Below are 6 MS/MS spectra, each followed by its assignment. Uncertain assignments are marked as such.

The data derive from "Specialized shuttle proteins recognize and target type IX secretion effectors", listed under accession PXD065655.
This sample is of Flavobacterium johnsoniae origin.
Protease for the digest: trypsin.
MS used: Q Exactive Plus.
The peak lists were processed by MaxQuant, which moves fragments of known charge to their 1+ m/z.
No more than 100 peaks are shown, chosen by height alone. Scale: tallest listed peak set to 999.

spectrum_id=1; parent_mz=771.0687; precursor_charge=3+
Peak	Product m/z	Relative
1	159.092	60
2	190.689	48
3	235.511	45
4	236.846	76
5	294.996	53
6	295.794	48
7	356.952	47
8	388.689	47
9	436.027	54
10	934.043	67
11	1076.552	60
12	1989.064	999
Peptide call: no peptide assigned
Neutral mass: 2310.184 Da

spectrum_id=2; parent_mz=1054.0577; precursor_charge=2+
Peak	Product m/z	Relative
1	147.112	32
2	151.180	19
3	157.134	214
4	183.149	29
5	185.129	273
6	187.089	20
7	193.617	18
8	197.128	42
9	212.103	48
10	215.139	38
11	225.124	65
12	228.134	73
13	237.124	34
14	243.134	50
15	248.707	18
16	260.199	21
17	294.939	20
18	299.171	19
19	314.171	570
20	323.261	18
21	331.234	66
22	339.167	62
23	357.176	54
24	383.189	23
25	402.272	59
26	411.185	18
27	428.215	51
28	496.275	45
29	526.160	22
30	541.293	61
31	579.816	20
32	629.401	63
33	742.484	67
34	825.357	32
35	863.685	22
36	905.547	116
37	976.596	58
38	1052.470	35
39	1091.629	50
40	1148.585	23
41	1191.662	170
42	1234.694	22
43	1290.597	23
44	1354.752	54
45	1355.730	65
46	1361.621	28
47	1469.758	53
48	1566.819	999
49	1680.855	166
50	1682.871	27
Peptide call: AIEINPN(deam)YTNAYLNLAALK [favoured, 70%] / AIEINPNYTN(deam)AYLNLAALK [outside chance, 25%]
Too few site-determining ions to place the modification firmly.
Neutral mass: 2106.101 Da
Assignments (top candidate): y14 at 1566.819, b3 at 314.171, b2 at 185.129, a2 at 157.134, y11 at 1191.662, y15 at 1680.855, y8 at 905.547, int. IN at 228.134, y7 at 742.484, y3 at 331.234, int. IE-H2O at 225.124, y6 at 629.401, int. EIN-H2O at 339.167, b5 at 541.293, y4 at 402.272, y9 at 976.596, int. EIN at 357.176, y12 at 1354.752, y13 at 1469.758, int. IE at 243.134, int. NP at 212.103, int. IE-CO at 215.139, y1 at 147.112, y2 at 260.199, int. NLA at 299.171

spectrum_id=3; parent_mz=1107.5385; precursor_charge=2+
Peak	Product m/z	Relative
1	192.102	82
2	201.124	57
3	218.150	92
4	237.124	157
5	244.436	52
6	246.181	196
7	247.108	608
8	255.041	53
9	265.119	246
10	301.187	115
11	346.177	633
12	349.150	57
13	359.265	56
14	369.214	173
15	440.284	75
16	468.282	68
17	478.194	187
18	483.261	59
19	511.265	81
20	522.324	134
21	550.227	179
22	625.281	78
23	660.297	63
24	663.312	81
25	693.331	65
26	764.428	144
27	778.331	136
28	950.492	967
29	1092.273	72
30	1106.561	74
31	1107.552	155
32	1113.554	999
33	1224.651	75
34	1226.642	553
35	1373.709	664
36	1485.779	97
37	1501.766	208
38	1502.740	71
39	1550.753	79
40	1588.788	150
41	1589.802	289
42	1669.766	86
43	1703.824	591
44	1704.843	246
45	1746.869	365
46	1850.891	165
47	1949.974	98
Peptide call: YTVFN(deam)SQFLYGENQYLVK [probable, 95%]
Molecular formula: C105H148N22O31 | Neutral mass: 2213.062 Da
Assignments: y9 at 1113.554, y8 at 950.492, y11 at 1373.709, b3-H2O at 346.177, b2-H2O at 247.108, y14 at 1703.824, y10 at 1226.642, b2 at 265.119, y12 at 1501.766, y2 at 246.181, int. FN(deam)SQ at 478.194, y15 at 1850.891, a2 at 237.124, y13 at 1588.788, y6 at 764.428, y4 at 522.324, y16 at 1949.974, int. TV at 201.124, y3 at 359.265

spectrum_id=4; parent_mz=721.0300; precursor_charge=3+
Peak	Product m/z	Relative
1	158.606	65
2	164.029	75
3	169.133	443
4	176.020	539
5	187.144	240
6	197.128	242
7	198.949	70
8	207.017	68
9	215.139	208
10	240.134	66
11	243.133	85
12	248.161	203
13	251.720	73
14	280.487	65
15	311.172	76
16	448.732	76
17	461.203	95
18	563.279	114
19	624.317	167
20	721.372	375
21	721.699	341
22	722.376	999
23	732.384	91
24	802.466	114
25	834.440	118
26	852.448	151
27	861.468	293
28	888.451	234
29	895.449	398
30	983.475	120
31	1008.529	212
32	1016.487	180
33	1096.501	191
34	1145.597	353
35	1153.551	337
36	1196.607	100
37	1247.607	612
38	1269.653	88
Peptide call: AGEKN(deam)SEVSLHIYDVAAGTAK [favoured, 80%]
Neutral mass: 2160.068 Da
Assignments: y9 at 895.449, y11 at 1145.597, b11 at 1153.551, y17++ at 888.451, y10 at 1008.529, b10 at 1016.487, y8 at 732.384

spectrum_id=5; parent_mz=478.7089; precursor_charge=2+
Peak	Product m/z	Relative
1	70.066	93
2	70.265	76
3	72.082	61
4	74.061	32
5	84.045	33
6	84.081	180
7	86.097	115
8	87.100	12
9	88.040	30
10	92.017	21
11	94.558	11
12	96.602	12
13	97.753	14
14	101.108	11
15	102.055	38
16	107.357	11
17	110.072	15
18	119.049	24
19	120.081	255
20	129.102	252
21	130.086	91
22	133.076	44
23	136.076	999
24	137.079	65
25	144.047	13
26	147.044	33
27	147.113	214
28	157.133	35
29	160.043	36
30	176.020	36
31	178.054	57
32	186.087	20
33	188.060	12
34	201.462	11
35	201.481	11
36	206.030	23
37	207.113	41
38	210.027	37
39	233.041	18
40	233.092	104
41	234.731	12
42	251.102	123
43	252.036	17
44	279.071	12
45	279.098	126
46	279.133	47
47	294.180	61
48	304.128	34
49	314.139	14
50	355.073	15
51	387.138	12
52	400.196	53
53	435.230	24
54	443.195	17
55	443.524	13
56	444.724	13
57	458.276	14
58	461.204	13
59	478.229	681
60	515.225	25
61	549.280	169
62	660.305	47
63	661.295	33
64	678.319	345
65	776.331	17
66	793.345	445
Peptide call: YDENRPY [secure, 99%]
Molecular formula: C42H57N11O15 | Neutral mass: 955.403 Da
Assignments: Imm-Y at 136.076, y6 at 793.345, y5 at 678.319, y4 at 549.280, b2 at 279.098, a2 at 251.102, Imm-P at 70.066, Imm-Y M+1 at 137.079, int. ENR at 400.196, y5-H2O at 660.305, y2 at 279.133, Imm-E at 102.055, y5-NH3 at 661.295, Imm-E-H2O at 84.045, Imm-D at 88.040, y3 at 435.230

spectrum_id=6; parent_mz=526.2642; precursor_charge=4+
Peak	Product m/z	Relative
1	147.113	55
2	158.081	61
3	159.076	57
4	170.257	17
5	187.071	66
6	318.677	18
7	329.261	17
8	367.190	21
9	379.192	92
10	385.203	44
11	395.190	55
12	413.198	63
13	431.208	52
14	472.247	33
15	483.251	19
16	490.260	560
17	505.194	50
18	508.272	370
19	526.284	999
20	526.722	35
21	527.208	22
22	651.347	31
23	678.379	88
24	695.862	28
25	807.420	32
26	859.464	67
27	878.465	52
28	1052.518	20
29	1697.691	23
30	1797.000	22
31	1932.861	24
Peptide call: GENPGEKPAAVSSAESSK(cam)TAK [outside chance, 35%]
Neutral mass: 2101.028 Da
Assignments: y6 at 678.379, b2 at 187.071, a2 at 159.076, y1 at 147.113, y8 at 878.465, y7 at 807.420, y14++ at 695.862, y10 at 1052.518, y9++ at 483.251